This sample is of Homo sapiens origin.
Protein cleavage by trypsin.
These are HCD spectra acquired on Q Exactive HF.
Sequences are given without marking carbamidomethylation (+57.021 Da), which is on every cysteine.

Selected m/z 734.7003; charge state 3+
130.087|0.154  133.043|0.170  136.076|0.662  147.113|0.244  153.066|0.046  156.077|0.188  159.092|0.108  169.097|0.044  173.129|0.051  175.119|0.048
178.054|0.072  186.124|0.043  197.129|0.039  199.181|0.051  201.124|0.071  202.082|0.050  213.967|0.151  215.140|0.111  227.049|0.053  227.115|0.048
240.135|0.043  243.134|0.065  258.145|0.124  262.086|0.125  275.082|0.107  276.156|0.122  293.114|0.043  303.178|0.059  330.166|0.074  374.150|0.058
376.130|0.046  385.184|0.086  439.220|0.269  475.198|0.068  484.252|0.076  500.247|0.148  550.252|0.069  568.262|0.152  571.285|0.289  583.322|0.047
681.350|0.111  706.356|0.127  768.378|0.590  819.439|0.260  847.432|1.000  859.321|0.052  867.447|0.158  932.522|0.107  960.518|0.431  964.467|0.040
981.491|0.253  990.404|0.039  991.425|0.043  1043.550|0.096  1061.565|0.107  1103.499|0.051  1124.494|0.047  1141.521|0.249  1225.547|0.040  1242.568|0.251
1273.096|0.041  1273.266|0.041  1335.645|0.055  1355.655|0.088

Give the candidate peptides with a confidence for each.
RVEDAYILTCNVSLEYEK [99%]

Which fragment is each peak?
130.087 = y1-NH3, 133.043 = imm C(cam), 136.076 = imm Y, 147.113 = y1, 173.129 = internal SL-CO, 197.129 = internal LT-H2O, 201.124 = internal SL, 215.140 = internal LT, 243.134 = internal LE, 258.145 = y2-H2O, 262.086 = internal TC, 275.082 = internal CN, 276.156 = y2, 293.114 = internal EY, 330.166 = internal SLE, 374.150 = internal CNV, 376.130 = internal TCN, 439.220 = y3, 475.198 = internal TCNV, 500.247 = b4, 550.252 = y4-H2O, 568.262 = y4, 571.285 = b5, 681.350 = y5, 768.378 = y6, 819.439 = a7, 847.432 = b7, 867.447 = y7, 932.522 = a8, 960.518 = b8, 964.467 = y8-NH3, 981.491 = y8, 1043.550 = b9-H2O, 1061.565 = b9, 1124.494 = y9-NH3, 1141.521 = y9, 1225.547 = y10-NH3, 1242.568 = y10, 1335.645 = b11, 1355.655 = y11